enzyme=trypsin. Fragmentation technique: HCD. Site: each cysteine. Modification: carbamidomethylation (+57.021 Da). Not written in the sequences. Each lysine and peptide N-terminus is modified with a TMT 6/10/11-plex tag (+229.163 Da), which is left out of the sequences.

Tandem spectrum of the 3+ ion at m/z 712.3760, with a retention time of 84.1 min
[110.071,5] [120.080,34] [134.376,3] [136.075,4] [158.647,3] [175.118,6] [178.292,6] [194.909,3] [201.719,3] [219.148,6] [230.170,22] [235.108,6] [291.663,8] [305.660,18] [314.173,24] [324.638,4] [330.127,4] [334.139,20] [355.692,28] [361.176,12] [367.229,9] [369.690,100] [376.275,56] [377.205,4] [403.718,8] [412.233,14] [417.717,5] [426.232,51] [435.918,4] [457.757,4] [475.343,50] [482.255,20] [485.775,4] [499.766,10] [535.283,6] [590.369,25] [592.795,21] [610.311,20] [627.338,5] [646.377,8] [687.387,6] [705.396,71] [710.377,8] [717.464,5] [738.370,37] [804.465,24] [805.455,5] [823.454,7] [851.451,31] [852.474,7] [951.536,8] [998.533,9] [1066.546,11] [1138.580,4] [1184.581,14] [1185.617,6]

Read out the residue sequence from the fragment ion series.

A precursor at m/z 712.3760 with charge 3+ means a neutral mass of 2134.106 Da.

y-ion series, C-terminus onward, starting at 19.018 (water plus a proton):
y1 376.275: +357.257 = K(+229.16)
y2 475.343: +99.068 = V
y3 590.369: +115.026 = D
y4 705.396: +115.027 = D
y5 804.465: +99.069 = V
y6 951.536: +147.071 = F
Taking the last y ion from MH+ leaves 1183.58 = an unassigned stretch

b ladder (N-terminus first), start = proton (1.007):
b1 367.229: +366.222 = H with the terminal +229.16
b2 482.255: +115.026 = D
b3 610.311: +128.056 = Q
b4 738.370: +128.059 = Q
b5 851.451: +113.081 = L/I
b6 998.533: +147.082 = F
b8 1184.581: +186.048 = a gap (could be A + D, or E + G, in either order)

These singly charged ions give only part of the sequence: HDQQLF<186.048>FVDDVK. Leu and Ile weigh the same, so both are written L.

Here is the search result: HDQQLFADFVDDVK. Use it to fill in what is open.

186.048: AD, 186.064 by calculation
Its calculated mass is 2134.110 Da, and the precursor gives 2134.106.

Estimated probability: 99%
Fragment ions: imm(H) (110.071), imm(F) (120.080), whole tag (230.170), b3^2 (305.660), int VDD (330.127), int FAD (334.139), b4-NH3^2 (361.176), b1 (367.229), b4^2 (369.690), y1 (376.275), b5-NH3^2 (417.717), b5^2 (426.232), y2 (475.343), b2 (482.255), b6^2 (499.766), b7^2 (535.283), y3 (590.369), b8^2 (592.795), b3 (610.311), y4-H2O (687.387), y4 (705.396), a4 (710.377), b4 (738.370), y5 (804.465), b5 (851.451), y6 (951.536), b6 (998.533), b8 (1184.581)